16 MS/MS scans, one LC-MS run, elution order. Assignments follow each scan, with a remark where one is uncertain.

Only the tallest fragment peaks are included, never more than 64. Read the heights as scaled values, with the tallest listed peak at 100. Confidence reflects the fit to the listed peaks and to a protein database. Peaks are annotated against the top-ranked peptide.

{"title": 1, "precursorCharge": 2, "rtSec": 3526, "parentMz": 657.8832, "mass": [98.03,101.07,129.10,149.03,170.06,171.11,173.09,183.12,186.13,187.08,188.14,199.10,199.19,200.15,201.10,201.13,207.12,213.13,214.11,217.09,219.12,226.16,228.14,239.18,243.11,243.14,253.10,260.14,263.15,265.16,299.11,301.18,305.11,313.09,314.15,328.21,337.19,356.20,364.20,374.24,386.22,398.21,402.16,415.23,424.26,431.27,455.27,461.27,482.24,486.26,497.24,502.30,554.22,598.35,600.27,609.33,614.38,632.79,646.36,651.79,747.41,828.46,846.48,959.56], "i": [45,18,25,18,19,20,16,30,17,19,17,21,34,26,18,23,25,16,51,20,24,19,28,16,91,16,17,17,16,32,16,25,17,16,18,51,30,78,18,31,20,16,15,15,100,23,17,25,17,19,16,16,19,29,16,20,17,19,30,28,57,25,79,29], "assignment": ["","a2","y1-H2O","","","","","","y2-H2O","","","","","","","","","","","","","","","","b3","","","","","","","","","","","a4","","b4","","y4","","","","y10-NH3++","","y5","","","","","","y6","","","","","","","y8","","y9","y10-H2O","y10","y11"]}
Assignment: GANILVTGSAGGLGK
Estimated probability: 0.99
PTMs: none; Formula: C56H99N17O19; Precursor neutral mass: 1313.752 Da; Residues the ladder does not order: G1-N3, G8-S9, G12-K15

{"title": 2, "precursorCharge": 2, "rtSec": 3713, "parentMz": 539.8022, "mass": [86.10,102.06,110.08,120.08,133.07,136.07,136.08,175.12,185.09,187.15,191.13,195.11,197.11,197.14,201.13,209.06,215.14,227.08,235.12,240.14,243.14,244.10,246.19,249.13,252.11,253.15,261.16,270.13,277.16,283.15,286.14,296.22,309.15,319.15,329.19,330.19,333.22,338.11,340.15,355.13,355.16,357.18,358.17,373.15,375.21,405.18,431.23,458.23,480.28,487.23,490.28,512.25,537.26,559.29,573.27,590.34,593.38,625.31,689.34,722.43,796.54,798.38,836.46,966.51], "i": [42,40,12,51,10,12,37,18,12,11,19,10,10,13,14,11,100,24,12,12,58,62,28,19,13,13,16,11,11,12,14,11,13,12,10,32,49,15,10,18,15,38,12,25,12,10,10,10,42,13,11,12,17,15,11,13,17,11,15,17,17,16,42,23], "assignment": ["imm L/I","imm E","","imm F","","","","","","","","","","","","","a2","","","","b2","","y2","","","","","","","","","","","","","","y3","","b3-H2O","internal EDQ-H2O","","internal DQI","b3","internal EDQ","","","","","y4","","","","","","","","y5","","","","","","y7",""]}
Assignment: LEDQIFSVK
Estimated probability: 0.99
PTMs: none; Formula: C49H79N11O16; Precursor neutral mass: 1077.590 Da; Residues the ladder does not order: L1-E2, V8-K9

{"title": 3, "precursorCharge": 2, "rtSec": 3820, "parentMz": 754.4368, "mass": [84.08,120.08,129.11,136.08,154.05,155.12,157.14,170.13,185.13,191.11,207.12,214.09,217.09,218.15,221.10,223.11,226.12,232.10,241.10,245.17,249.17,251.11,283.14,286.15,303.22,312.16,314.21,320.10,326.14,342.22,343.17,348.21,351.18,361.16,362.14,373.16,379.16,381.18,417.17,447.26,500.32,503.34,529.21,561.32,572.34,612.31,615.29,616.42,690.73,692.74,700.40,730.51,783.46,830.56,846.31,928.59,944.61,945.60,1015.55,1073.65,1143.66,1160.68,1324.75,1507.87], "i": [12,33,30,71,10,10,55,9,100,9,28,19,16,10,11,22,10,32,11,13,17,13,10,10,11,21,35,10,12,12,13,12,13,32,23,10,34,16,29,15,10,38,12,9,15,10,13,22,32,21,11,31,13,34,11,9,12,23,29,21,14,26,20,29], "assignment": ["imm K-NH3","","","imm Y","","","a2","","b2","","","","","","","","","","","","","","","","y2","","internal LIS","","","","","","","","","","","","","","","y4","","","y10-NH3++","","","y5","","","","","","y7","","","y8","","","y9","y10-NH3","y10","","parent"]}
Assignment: AIYSENTLISLKR
Estimated probability: 0.99
PTMs: none; Formula: C67H114N18O21; Precursor neutral mass: 1506.859 Da; Residues the ladder does not order: A1-I2, T7-L8, S10-L11, K12-R13

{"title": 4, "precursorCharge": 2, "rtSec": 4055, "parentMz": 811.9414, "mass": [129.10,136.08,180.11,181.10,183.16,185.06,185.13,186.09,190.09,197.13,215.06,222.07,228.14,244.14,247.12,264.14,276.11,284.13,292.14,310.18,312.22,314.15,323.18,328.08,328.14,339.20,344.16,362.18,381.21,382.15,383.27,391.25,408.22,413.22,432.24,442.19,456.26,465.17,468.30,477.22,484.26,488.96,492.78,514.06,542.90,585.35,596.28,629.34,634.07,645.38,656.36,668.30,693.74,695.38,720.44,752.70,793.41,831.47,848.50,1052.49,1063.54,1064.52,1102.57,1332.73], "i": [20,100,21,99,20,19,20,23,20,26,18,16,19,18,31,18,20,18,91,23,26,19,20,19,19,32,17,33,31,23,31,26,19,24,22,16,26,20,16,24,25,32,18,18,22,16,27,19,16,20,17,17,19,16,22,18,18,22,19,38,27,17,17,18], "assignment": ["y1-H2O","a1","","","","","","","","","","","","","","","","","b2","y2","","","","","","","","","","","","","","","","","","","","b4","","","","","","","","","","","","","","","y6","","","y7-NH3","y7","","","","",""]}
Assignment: YQANQGIQPSLLYK
Estimated probability: 0.90
PTMs: none; Formula: C74H115N19O22; Precursor neutral mass: 1621.868 Da; Residues the ladder does not order: Y1-Q2, A3-N4, Q5-I7, P9-L12, Y13-K14

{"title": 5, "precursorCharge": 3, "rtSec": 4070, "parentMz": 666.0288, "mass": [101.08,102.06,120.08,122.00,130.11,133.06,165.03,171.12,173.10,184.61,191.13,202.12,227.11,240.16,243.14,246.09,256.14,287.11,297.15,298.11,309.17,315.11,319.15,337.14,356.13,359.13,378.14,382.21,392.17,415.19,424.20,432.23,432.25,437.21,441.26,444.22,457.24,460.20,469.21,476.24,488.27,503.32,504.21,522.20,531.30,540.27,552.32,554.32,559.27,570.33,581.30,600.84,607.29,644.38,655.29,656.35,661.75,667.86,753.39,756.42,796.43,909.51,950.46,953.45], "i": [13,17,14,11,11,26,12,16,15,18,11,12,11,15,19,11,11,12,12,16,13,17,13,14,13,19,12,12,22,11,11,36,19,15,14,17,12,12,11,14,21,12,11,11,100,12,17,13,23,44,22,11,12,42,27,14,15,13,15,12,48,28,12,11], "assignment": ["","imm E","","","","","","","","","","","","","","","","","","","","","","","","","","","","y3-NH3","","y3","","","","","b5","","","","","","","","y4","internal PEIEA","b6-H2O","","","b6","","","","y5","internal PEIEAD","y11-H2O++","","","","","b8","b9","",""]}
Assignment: GKPSSLPEIEADQIVEQR
Estimated probability: 0.90
PTMs: none; Formula: C85H142N24O31; Precursor neutral mass: 1995.065 Da; Residues the ladder does not order: G1-S5, P7-E8, E10-Q13, E16-R18

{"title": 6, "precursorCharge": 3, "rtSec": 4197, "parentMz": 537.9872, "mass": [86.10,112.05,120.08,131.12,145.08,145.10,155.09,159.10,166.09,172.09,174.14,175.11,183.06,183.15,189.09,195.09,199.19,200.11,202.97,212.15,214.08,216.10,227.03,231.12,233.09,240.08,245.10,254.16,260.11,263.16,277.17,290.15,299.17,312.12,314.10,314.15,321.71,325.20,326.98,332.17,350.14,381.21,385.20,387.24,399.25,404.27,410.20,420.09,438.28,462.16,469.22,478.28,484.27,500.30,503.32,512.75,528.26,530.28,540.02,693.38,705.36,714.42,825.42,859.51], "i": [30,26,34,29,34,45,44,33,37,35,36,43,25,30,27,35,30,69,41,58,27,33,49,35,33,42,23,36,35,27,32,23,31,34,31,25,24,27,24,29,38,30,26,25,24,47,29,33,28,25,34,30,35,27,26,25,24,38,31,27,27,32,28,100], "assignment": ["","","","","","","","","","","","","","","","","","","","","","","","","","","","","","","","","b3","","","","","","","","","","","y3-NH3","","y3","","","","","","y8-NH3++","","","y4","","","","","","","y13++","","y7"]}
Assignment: ALNAQAALLNEVTKR
Estimated probability: 0.90
PTMs: none; Formula: C69H122N22O22; Precursor neutral mass: 1610.940 Da; Residues the ladder does not order: A1-L2, A4-L8, L9-E11, T13-R15

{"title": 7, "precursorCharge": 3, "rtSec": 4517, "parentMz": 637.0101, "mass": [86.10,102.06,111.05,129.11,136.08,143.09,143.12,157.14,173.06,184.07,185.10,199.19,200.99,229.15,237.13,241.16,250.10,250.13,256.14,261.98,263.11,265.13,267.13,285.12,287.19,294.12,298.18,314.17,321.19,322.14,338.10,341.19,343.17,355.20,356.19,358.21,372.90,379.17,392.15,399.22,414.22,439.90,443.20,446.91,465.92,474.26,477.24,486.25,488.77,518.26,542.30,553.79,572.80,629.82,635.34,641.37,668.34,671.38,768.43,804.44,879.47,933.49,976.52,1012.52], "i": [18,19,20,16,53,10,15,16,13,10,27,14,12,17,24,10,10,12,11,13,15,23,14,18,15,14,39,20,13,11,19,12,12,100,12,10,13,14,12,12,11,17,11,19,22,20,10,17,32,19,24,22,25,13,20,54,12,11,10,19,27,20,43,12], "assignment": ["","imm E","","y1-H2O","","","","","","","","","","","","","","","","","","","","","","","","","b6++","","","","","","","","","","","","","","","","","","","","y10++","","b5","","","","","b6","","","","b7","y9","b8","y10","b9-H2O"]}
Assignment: KADVQVYEPSAADLAGFK
Estimated probability: 0.90
PTMs: none; Formula: C86H133N21O28; Precursor neutral mass: 1908.008 Da; Residues the ladder does not order: K1-Q5, S10-K18

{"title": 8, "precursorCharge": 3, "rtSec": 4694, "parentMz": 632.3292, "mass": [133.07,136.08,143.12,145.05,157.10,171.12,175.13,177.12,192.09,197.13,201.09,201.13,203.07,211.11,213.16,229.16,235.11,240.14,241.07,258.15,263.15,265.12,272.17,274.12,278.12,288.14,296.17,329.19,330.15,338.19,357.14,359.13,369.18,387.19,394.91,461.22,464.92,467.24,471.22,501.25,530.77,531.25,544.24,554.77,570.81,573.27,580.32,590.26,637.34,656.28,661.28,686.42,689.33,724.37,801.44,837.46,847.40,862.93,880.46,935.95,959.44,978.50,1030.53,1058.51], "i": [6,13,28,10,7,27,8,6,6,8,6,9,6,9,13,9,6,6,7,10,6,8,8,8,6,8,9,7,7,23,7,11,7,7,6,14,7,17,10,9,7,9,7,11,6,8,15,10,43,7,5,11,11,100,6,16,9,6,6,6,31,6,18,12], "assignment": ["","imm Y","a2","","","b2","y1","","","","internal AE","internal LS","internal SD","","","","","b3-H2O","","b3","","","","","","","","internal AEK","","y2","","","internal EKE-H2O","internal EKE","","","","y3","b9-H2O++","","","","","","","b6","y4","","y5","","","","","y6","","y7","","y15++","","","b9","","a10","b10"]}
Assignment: GLSDAEKEEVLSGLEYR
Estimated probability: 0.99
PTMs: none; Formula: C81H131N21O31; Precursor neutral mass: 1893.966 Da; Residues the ladder does not order: G1-L2, D4-E6, K7-E9

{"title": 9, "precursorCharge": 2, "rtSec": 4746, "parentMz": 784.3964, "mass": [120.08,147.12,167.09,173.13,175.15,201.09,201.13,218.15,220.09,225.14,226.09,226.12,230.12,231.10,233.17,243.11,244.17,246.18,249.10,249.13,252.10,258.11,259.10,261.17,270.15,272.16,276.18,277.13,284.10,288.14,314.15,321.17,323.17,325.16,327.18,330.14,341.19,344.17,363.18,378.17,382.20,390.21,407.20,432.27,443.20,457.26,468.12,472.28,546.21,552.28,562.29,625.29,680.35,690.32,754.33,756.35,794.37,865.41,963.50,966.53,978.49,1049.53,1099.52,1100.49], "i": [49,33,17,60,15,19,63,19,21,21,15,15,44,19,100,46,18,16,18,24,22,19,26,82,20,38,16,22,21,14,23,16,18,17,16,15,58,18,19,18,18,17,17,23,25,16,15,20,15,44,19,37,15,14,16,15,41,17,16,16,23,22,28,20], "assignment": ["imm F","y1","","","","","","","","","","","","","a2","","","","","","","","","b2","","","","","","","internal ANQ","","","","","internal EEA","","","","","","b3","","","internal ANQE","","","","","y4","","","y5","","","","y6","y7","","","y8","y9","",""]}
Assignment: LFEEALANQEFEK
Estimated probability: 0.99
PTMs: none; Formula: C71H106N16O24; Precursor neutral mass: 1566.778 Da; Residues the ladder does not order: L1-F2, E10-E12

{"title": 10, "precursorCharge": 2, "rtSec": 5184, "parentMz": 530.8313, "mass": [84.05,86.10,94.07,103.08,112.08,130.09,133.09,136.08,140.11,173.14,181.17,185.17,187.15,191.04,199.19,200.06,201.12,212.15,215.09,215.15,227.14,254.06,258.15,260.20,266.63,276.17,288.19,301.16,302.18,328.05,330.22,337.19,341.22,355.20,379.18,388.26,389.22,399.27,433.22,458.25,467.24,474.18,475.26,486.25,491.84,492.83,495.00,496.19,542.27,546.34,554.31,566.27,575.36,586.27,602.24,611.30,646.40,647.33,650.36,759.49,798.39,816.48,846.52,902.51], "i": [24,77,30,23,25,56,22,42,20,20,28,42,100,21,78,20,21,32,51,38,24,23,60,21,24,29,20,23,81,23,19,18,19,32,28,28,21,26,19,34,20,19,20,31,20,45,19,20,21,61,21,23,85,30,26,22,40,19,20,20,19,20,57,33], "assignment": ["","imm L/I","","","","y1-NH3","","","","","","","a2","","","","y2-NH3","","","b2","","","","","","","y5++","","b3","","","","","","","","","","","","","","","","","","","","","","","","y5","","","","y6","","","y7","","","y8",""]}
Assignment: TLSIAPLFAK
Estimated probability: 0.90
PTMs: none; Formula: C51H85N11O13; Precursor neutral mass: 1059.648 Da; Residues the ladder does not order: T1-L2, P6-K10

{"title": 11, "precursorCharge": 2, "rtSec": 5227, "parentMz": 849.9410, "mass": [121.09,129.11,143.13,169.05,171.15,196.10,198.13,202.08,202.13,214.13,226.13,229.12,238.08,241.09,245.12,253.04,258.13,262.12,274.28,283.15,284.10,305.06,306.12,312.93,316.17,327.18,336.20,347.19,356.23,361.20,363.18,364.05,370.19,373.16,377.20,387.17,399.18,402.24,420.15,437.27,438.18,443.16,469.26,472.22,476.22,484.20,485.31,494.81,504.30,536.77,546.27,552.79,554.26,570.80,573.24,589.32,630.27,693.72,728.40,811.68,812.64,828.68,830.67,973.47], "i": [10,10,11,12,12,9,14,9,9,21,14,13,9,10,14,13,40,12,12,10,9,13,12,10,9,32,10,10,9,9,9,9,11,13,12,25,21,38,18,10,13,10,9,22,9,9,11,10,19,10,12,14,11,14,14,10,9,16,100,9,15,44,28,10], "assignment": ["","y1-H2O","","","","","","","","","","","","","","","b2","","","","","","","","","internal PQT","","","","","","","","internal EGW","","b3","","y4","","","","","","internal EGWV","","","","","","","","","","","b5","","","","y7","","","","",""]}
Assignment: AWEEGWVIPQTPASK
Estimated probability: 0.90
PTMs: none; Formula: C79H115N19O23; Precursor neutral mass: 1697.867 Da; Residues the ladder does not order: A1-W2, E4-G5, W6-I8, P9-T11, P12-K15

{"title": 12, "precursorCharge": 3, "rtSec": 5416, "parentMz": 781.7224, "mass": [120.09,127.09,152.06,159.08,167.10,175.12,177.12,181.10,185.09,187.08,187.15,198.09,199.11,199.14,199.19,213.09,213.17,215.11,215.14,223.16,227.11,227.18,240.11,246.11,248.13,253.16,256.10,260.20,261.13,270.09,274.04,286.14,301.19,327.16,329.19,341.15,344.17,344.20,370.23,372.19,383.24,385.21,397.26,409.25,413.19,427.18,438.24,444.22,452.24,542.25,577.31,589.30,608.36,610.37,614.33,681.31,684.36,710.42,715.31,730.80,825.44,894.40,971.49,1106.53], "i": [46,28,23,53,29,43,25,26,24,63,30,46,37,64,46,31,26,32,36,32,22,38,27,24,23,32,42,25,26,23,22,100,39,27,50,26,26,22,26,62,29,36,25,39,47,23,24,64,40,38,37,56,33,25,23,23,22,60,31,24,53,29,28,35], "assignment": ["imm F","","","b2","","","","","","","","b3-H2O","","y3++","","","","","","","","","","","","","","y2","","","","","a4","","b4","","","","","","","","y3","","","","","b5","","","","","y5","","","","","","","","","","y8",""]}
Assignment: ASGLDVVGFGAGEPDFDTPNHIK
Estimated probability: 0.90
PTMs: none; Formula: C104H155N27O35; Precursor neutral mass: 2342.145 Da; Residues the ladder does not order: A1-S2, G3-L4, V6-D15, F16-T18, P19-N20, I22-K23

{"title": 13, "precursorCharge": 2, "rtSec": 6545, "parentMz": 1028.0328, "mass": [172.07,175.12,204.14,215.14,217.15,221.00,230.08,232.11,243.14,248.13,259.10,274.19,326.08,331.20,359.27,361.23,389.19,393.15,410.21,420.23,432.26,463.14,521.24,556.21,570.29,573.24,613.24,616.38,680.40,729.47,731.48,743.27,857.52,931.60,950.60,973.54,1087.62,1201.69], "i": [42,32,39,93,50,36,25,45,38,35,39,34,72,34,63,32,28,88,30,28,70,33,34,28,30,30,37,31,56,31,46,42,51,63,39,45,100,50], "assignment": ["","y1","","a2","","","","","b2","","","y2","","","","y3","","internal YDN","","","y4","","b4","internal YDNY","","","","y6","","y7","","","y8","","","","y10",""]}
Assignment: EIYDNYGIETQILAASVR
Estimated probability: 0.99
PTMs: none; Formula: C91H143N23O31; Precursor neutral mass: 2054.051 Da; Residues the ladder does not order: E1-I2, Y3-D4, N5-I8, E9-T10, L13-A14

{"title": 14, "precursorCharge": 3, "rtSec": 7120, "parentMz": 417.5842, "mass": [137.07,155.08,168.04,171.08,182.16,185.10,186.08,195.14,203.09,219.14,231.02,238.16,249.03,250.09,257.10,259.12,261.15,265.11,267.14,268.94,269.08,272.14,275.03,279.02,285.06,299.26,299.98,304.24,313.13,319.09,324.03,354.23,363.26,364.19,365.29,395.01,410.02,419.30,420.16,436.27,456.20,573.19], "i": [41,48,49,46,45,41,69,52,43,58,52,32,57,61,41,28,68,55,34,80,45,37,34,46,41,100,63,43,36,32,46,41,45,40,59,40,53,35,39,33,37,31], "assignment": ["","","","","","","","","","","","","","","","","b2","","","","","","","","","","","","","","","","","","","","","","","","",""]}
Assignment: FLIFPTGITNK
Estimated probability: 0.60
Runners-up: none of these (confidence 0.40)
Precursor neutral mass: 1249.731 Da

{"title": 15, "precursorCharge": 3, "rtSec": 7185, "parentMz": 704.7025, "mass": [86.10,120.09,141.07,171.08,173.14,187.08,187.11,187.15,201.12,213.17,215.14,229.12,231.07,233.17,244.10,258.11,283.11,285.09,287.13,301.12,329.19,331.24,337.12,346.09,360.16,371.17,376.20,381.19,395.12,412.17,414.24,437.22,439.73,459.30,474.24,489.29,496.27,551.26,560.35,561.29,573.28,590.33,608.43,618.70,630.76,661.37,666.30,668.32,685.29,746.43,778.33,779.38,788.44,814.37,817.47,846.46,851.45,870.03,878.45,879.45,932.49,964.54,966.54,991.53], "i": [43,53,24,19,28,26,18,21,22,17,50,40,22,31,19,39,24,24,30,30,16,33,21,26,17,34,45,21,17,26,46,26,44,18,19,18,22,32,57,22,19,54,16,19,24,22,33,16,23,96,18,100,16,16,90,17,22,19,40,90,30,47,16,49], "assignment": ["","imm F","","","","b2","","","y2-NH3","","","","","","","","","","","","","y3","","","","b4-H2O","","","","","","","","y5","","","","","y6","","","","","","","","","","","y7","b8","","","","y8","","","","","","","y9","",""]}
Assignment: GETTSTNSVASIFAWTGALAK
Estimated probability: 0.90
PTMs: none; Formula: C93H146N24O32; Precursor neutral mass: 2111.086 Da; Residues the ladder does not order: G1-E2, T3-S8, V9-I12, G17-A18, L19-K21

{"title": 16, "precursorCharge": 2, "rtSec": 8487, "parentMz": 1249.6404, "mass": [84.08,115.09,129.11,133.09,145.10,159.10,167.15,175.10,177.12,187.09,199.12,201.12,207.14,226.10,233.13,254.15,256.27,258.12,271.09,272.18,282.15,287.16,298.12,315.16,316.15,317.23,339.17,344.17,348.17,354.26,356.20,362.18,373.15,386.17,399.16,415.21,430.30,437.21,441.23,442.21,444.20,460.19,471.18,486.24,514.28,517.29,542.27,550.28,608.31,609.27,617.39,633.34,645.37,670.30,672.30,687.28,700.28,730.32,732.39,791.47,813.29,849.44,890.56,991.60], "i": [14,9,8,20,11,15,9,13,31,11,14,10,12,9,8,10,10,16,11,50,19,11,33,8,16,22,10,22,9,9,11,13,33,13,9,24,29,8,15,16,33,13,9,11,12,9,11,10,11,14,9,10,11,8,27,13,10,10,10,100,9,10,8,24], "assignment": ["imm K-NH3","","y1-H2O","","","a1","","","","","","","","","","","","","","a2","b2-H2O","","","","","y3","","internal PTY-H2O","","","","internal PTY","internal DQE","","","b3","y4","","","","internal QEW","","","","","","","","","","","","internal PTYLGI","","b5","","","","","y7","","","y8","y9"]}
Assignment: WLDQEWQYTAWTVPTYLGIK
Estimated probability: 0.90
PTMs: none; Formula: C121H168N26O32; Precursor neutral mass: 2497.266 Da; Residues the ladder does not order: W1-D3, Q4-E5, W6-W11, P14-Y16, G18-K20

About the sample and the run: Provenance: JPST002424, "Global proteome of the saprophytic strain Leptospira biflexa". Recorded for this sample: organism: Leptospira biflexa; strain: serovar Patoc strain Patoc 1 (Paris); fraction: gel section 9. Enzyme: trypsin. These spectra were measured on Q Exactive.